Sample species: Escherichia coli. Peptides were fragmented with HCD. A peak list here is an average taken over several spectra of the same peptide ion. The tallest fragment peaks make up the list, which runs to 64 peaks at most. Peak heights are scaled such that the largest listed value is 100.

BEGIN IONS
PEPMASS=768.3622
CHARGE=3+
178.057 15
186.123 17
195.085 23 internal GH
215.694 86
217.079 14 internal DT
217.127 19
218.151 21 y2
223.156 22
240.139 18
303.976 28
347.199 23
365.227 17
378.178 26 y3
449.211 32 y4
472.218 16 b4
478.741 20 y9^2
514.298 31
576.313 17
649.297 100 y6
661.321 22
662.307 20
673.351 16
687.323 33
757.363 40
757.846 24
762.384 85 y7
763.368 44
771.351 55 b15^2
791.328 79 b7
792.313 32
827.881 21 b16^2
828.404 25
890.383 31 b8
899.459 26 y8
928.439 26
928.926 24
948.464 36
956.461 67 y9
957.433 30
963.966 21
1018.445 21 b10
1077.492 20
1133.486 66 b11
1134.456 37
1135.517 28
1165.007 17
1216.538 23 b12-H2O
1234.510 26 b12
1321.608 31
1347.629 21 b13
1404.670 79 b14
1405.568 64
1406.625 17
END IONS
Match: DAERFGDVGADTLGHIAEAC(cam)AK
Confidence: 99%
Next best: none
Modified residues: carbamidomethylation on C20; Chemical formula: C96H151N29O35S; Monoisotopic mass: 2302.0648 Da; Protein's organism: Escherichia coli; Residues the ladder does not order: D1-R4, F5-D7, G9-A10, A17-E18, A21-K22